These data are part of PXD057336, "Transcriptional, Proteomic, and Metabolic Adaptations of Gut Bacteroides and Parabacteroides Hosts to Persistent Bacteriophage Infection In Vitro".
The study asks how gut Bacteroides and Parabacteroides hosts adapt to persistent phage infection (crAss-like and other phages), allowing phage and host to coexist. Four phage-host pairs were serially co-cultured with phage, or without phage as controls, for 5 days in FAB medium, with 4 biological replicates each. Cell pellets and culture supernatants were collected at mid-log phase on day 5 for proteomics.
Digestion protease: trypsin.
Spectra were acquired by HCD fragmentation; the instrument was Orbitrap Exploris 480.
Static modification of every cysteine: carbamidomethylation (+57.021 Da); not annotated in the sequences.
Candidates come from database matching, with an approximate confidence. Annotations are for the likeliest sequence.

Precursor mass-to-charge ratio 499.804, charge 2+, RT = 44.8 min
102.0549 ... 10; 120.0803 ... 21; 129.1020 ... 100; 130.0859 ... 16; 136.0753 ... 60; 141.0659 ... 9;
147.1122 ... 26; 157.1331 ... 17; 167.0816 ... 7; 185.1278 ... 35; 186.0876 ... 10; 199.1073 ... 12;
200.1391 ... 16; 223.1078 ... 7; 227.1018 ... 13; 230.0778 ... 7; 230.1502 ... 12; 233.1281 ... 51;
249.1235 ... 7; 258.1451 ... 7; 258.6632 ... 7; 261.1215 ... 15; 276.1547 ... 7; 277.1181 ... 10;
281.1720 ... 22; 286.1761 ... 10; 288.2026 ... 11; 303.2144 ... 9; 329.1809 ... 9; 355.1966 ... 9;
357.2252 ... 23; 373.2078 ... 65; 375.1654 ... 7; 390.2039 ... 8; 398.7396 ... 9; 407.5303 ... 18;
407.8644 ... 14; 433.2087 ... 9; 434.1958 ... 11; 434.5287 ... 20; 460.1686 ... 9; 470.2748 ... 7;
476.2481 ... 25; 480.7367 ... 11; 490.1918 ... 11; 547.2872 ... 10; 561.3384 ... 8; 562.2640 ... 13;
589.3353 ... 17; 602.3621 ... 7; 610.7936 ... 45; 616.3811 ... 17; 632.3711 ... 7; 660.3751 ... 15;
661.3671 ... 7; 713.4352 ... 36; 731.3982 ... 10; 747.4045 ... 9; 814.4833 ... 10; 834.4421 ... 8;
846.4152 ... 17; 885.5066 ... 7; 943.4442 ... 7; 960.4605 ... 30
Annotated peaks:
147.1122: y1 +K
616.3811: y5
713.4352: y6 +P
357.2252: y6++
814.4833: y7 +T
885.5066: y8 +A
185.1278: b2 +IA
286.1761: b3 +T
129.1020: y1-H2O
130.0859: y1-NH3
398.7396: y7-H2O++
157.1331: a2
470.2748: internal PPFK
120.0803: Imm-F
Ranking:
  IATPPFKPK (confidence 0.99)
Molecular formula: C49H79N11O11
Bonds covered: 5 of 8
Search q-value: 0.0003
Residues the ladder does not order: P5-P8
Likely interfering peptide: AKEFIANPYNDETKPEK [z=4] - b2 200.1391, y2 276.1547, b3 329.1809, y3 373.2078, b4 476.2481, b5 589.3353, b6 660.3751, y6 731.3982, y7 846.4152, y8 960.4605